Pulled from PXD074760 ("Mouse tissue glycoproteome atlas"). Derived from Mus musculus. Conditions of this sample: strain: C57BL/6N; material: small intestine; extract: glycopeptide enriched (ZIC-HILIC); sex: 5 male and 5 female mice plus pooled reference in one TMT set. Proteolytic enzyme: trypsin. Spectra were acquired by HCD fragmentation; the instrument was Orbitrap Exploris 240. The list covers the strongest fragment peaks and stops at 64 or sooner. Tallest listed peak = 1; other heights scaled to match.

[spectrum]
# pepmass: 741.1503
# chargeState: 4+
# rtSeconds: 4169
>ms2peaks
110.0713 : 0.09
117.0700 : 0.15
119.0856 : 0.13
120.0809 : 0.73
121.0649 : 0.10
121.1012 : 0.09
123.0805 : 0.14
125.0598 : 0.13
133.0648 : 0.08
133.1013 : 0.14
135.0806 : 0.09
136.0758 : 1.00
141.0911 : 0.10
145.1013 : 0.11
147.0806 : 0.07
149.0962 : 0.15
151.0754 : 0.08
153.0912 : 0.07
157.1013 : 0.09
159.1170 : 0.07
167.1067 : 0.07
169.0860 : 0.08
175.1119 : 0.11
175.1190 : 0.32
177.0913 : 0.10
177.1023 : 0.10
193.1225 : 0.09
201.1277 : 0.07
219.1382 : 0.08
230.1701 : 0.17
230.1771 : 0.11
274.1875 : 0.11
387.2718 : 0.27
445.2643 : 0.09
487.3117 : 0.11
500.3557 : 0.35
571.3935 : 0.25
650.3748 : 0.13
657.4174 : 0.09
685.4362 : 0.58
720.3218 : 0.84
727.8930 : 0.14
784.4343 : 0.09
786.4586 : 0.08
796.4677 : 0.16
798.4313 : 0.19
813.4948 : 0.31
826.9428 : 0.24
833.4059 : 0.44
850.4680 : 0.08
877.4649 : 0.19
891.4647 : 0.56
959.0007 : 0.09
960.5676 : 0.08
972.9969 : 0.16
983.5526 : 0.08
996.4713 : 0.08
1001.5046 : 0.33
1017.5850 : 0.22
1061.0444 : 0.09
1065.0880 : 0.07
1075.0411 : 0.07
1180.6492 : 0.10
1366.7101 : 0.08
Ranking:
1. (tmt)-TNC(cam)DLYEK(tmt)LGEYGFQNAILVR (very strong)
Mods: a TMT 6/10/11-plex tag on the N-terminus, carbamidomethylation on C3 and a TMT 6/10/11-plex tag on K8
Formula: C127[13C]8H211N31[15N]2O39S
Calculated mass: 2960.5472 Da
Share of listed intensity explained: 70%
From protein: Albumin (Alb, P07724)
Precursor neutral mass: 2960.572 Da
Ions assigned: 136.0758 -> Y immonium | 720.3218 -> b4 | 120.0809 -> F immonium | 685.4362 -> y6 | 891.4647 -> b11(2+) | 833.4059 -> b5 | 500.3557 -> y4 | 1001.5046 -> b13(2+) | 175.1190 -> y1 | 813.4948 -> y7 | 387.2718 -> y3 | 571.3935 -> y5 | 826.9428 -> b10(2+) | 1017.5850 -> y9 | 798.4313 -> b9(2+) | 230.1701 -> cleaved tag | 796.4677 -> y7-NH3 | 972.9969 -> b12(2+) | 650.3748 -> internal YEK(tmt) | 274.1875 -> y2 | 487.3117 -> internal EK(tmt) | 1180.6492 -> y10 | 445.2643 -> b2 | 657.4174 -> internal EK(tmt)LG | 960.5676 -> y8 | 983.5526 -> y15(2+) | 1366.7101 -> y12 | 996.4713 -> b6 | 1065.0880 -> y16(2+) | 1075.0411 -> b14(2+)